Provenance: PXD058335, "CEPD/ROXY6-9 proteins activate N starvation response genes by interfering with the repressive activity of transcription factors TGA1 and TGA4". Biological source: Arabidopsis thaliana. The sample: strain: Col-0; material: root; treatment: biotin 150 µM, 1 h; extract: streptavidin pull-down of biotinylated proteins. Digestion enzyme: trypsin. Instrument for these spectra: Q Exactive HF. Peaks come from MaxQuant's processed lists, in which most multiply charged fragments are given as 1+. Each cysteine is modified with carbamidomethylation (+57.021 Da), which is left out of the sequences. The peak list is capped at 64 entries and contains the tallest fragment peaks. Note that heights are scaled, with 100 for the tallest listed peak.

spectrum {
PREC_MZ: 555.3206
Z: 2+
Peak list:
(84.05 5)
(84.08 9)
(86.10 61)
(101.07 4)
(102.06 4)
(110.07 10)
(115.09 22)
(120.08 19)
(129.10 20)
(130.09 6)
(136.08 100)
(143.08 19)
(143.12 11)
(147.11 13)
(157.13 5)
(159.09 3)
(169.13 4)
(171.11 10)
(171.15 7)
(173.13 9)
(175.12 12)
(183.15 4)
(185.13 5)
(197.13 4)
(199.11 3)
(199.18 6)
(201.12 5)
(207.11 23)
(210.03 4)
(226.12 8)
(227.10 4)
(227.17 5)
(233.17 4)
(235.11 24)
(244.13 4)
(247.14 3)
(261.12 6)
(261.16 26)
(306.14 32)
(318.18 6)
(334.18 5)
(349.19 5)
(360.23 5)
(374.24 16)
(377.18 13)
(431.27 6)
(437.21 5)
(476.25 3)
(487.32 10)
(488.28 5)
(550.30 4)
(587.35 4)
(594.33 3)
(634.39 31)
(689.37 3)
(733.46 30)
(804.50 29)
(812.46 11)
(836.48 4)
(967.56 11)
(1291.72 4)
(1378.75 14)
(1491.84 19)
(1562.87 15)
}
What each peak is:
147.11 y(1)
261.16 y(2)
374.24 y(3)
487.32 y(4)
634.39 y(5)
733.46 y(6)
804.50 y(7)
967.56 y(8)
143.08 b(2)
306.14 b(3)
377.18 b(4)
476.25 b(5)
129.10 y(1)-H2O
130.09 y(1)-NH3
244.13 y(2)-NH3
115.09 a(2)
349.19 a(4)
143.12 int. AV-CO
171.11 int. AV
199.18 int. LL-CO
207.11 int. AY-CO
227.17 int. LL
235.11 int. AY
247.14 int. VF
318.18 int. AVF
334.18 int. YAV
431.27 int. AVFL
84.08 immonium K-NH3
86.10 immonium L/I
120.08 immonium F
136.08 immonium Y
First choice: AAYAVFLLNK - confident
Share of listed intensity explained: 74%
Backbone bonds with an ion: 8 of 9